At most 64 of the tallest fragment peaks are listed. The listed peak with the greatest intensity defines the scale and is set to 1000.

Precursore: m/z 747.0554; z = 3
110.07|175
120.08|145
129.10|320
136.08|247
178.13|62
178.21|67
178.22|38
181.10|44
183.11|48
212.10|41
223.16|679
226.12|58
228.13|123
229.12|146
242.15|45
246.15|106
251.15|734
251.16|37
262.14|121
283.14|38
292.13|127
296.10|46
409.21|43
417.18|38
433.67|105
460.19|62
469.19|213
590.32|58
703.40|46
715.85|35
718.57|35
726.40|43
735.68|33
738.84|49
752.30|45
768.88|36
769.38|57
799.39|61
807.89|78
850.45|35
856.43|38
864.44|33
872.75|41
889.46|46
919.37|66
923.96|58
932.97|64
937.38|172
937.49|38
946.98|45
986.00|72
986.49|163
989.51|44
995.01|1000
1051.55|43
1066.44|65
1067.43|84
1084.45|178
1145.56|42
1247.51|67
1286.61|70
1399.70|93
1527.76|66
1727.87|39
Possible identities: {"HLPNLTEEQRNGFIQSLKD": "90%"}
Molecular formula: C97H155N29O32; Theoretical neutral mass: 2238.1393 Da; Backbone bonds with an ion: 7 of 18; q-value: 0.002; Protein: Immunoglobulin G-binding protein A (spa, P38507); Residues whose order the peaks leave open: P3-F13, K18-D19
Fragment ions:
110.07	imm H
120.08	imm F
212.10	PN internal
223.16	a2
228.13	NL internal
242.15	IQ internal
251.15	b2
262.14	y2
590.32	y5
703.40	y6
768.88	b13^2+
769.38	b13^2+ isotope
889.46	b15^2+
923.96	b16-H2O^2+
932.97	b16^2+
986.00	y17-H2O^2+
986.49	y17-NH3^2+
989.51	b17^2+
995.01	y17^2+
1051.55	y18^2+

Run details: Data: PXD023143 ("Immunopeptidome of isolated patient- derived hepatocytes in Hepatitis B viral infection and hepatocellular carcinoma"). Species sampled: Homo sapiens. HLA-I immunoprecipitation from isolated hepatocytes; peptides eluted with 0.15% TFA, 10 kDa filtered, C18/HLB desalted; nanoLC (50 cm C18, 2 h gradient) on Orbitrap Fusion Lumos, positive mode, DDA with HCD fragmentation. Experimental condition: extract: HLA-I bound peptides (immunoprecipitation). Keep in mind that nobody digested this sample with a protease before measuring it. Setup: Orbitrap Fusion Lumos, HCD.